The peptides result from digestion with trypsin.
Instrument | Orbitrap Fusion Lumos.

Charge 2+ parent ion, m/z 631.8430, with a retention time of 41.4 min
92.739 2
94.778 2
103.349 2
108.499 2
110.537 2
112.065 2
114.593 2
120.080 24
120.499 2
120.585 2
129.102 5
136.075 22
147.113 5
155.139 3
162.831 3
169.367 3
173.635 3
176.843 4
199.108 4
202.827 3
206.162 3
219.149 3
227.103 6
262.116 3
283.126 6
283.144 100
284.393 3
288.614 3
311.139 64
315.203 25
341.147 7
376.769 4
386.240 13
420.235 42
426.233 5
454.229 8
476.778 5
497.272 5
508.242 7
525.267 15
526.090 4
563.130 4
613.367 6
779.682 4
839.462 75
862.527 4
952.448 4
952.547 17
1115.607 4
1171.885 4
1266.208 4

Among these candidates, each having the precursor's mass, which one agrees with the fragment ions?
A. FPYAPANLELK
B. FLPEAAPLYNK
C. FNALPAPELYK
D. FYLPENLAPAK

Answer: D

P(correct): 99%
Peak assignments: 120.08 (imm. F); 129.10 (y1-H2O); 136.08 (imm. Y); 147.11 (y1); 199.11 (internal-PE-CO); 227.10 (internal-PE); 283.14 (a2); 311.14 (b2); 315.20 (y3); 341.15 (internal-PEN); 386.24 (y4); 420.24 (y8++); 454.23 (internal-LPEN); 476.78 (y9++); 525.27 (internal-PENLA); 613.37 (y6); 839.46 (y8); 952.55 (y9); 1115.61 (y10)